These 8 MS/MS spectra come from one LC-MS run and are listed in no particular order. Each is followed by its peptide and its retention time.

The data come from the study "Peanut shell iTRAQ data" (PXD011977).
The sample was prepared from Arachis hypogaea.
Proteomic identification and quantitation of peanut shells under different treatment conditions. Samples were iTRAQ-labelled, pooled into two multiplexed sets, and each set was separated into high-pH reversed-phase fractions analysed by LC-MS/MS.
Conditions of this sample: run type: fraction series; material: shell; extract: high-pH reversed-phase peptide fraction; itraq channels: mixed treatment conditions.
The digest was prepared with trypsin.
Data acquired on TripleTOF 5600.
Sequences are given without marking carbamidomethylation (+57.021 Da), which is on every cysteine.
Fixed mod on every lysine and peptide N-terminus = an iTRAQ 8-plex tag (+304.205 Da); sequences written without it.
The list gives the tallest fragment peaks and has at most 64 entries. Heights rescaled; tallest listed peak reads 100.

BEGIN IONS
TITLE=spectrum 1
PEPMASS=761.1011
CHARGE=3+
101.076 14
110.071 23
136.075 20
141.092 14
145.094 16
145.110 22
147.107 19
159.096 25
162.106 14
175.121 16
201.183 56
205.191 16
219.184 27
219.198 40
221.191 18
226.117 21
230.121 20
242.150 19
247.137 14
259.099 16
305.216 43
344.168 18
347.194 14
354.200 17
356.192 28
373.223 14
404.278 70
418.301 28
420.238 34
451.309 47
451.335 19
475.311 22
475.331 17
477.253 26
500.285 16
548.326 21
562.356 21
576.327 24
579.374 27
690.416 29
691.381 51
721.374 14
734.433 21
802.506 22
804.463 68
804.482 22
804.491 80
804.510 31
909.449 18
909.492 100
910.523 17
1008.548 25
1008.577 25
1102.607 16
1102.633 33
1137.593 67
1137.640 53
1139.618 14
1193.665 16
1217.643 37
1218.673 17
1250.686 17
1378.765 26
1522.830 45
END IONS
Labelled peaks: y1+ 451.309, y2+ 579.374, y4+ 804.491, b1+ 404.278, b2+ 475.311, b3+ 562.356, b4+ 691.381, b6+ 909.492, b7+ 1008.577, b8+ 1137.593, b9+ 1250.686, b10+ 1378.765, y3-NH3+ 690.416
Best candidate: VASEAFVEIQVPQQK
Estimated confidence: confident, 99%
Retention time: 30.3 min

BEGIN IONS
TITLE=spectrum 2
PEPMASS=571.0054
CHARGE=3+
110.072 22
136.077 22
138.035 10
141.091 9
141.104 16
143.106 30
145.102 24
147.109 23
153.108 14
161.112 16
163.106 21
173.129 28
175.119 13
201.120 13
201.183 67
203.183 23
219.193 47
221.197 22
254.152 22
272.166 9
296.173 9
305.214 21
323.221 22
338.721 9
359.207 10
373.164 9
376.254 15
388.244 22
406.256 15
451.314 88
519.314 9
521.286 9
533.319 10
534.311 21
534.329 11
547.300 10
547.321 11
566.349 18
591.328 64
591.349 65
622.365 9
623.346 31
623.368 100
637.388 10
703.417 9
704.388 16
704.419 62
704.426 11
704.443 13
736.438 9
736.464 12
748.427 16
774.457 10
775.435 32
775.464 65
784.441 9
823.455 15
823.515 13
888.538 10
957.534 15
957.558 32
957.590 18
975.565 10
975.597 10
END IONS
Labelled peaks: y1+ 451.314, y2+ 566.349, y3+ 623.368, y4+ 736.438, b1+ 406.256, b2+ 534.311, b3+ 591.349, b4+ 704.426, b5+ 775.464, b6+ 888.538, b7+ 975.565, b7-H2O+ 957.558
Best candidate: TQGIALSLGDK
Estimated confidence: confident, 99%
Retention time: 19.4 min

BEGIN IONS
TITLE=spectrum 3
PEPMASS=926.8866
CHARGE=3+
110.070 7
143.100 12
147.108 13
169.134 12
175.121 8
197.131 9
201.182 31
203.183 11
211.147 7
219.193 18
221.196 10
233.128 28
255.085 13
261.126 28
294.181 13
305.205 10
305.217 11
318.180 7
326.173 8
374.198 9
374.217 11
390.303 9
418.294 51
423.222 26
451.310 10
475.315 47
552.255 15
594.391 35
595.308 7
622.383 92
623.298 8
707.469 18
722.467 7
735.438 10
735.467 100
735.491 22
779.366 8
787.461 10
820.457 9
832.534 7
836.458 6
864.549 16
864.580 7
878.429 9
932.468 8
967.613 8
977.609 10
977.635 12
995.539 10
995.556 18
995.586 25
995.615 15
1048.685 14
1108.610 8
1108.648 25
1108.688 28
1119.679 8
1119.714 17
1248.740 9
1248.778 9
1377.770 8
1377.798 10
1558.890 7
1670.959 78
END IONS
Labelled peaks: y1+ 175.121, y5+ 864.549, y6+ 977.635, y7+ 1048.685, y8+ 1119.714, y9+ 1248.740, y10+ 1377.798, y12++ 787.461, y13+ 1670.959, b1+ 418.294, b2+ 475.315, b3+ 622.383, b4+ 735.467, b5+ 832.534, b6+ 995.586, b7+ 1108.688, a1+ 390.303, a3+ 594.391, a4+ 707.469, int. PPV 294.181, int. GFL 318.180, int. PPVE 423.222, int. PPVEEA 623.298
Best candidate: LGFLPYLPPVEEAAISGLKR
Estimated confidence: confident, 99%
Retention time: 54.5 min

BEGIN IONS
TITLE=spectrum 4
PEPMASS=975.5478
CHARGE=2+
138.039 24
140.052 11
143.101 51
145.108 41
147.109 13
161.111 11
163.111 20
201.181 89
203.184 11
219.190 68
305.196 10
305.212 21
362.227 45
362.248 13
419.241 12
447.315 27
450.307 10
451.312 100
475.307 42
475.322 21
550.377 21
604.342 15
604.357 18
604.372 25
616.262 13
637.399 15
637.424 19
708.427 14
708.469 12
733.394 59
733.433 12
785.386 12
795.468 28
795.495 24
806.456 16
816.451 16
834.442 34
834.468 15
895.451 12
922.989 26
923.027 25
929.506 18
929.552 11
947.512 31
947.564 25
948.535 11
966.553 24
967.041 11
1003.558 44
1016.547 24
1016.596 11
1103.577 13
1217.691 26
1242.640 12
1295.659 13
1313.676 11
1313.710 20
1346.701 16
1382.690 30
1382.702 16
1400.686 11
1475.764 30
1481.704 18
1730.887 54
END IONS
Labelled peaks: y1+ 451.312, y9+ 1217.691, y10+ 1346.701, y11+ 1475.764, b2+ 475.322, b3+ 604.357, b4+ 733.394, b8+ 1103.577, b10+ 1313.710, a2+ 447.315, prec-H2O++ 966.553, prec-NH3++ 967.041, tag ion 305.212
Best candidate: VAEEAANNLPEGK
Estimated confidence: probable, 95%
Retention time: 17.2 min

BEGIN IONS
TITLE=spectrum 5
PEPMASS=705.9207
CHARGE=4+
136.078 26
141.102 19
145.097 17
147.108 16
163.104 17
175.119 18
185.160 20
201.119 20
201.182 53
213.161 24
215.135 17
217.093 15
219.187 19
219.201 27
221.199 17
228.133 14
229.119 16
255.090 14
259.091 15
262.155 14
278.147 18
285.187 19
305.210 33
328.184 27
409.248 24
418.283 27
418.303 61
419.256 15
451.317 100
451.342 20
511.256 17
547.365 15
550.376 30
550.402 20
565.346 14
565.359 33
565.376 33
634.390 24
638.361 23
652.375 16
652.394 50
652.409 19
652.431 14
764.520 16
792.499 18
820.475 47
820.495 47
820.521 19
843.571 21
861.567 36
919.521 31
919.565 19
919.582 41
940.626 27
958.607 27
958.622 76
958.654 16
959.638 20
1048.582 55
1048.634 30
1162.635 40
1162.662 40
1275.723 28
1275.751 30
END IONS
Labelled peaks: y1+ 451.317, y2+ 550.376, y4+ 764.520, y5+ 861.567, y6+ 958.622, b1+ 418.303, b2+ 565.359, b3+ 652.394, b5+ 820.495, b6+ 919.565, b7+ 1048.582, b8+ 1162.635, b9+ 1275.723, y5-H2O+ 843.571, y6-H2O+ 940.626, b2-H2O+ 547.365, b3-H2O+ 634.390, int. VLD 328.184, tag ion 305.210
Best candidate: LFSPAVENILVLDFPPTIVK
Estimated confidence: confident, 99%
Retention time: 59.2 min

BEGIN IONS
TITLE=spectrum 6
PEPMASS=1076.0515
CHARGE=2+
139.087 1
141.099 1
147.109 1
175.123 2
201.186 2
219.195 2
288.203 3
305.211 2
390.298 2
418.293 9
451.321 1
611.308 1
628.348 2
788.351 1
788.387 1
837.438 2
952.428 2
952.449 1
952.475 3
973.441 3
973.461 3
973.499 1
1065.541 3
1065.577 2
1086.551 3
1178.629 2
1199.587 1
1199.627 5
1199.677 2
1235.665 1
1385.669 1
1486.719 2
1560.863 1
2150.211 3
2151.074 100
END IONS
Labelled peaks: y2+ 288.203, y5+ 628.348, y6+ 788.387, y8+ 973.461, y9+ 1086.551, y10+ 1199.627, y12+ 1385.669, y13+ 1486.719, b1+ 418.293, b5+ 837.438, b6+ 952.475, b7+ 1065.541, b8+ 1178.629, b9+ 1235.665, y5-NH3+ 611.308, a1+ 390.298, tag ion 305.211
Best candidate: ISCTADIIGQCPNELR
Estimated confidence: confident, 99%
Retention time: 26.4 min

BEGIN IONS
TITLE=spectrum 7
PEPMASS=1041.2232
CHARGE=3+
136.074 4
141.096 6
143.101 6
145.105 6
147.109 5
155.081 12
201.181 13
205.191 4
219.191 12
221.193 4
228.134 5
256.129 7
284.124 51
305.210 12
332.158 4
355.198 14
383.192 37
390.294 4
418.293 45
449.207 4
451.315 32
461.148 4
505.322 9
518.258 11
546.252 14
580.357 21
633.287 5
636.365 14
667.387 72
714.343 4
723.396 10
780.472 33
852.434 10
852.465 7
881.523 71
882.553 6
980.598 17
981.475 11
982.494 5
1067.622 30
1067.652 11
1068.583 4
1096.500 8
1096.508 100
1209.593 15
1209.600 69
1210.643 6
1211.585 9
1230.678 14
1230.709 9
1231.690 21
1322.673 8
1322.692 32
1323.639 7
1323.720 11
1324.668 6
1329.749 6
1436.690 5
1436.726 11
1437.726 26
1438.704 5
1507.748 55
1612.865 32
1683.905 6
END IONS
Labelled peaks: y1+ 451.315, y2+ 580.357, y3+ 667.387, y4+ 780.472, y5+ 881.523, y6+ 980.598, y7+ 1067.622, y8+ 1230.678, y9+ 1329.749, b1+ 418.293, b2+ 505.322, b3+ 636.365, b4+ 723.396, b5+ 852.434, b6+ 981.475, b7+ 1096.508, b8+ 1209.600, b9+ 1322.673, b10+ 1436.726, a1+ 390.294, int. LN 228.134, int. SEED 461.148, immonium Y 136.074, tag ion 305.210
Best candidate: ISMSEEDLLNGP(ox)GEVYSVTLSEK
Estimated confidence: confident, 99%
Retention time: 52.3 min

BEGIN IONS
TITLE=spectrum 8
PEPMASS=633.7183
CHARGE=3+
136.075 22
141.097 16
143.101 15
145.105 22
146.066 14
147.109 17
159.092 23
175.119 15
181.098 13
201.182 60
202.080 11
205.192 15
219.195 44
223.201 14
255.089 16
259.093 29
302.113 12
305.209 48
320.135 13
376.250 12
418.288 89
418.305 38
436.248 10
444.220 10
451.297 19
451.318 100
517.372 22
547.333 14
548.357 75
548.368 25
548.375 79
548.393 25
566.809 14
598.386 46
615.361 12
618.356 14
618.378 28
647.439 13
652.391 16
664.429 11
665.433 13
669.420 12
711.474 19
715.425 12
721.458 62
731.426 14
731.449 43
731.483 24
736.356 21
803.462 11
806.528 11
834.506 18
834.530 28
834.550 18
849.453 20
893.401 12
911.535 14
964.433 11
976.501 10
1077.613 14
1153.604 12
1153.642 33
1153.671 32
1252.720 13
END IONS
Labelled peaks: y1+ 451.318, y2+ 548.368, y3+ 647.439, y9++ 618.378, b1+ 418.305, b2+ 517.372, b3+ 664.429, b4+ 721.458, b5+ 834.530, b8+ 1153.642, b9+ 1252.720
Best candidate: IVFGLFGDVVPK
Estimated confidence: confident, 99%
Retention time: 55.6 min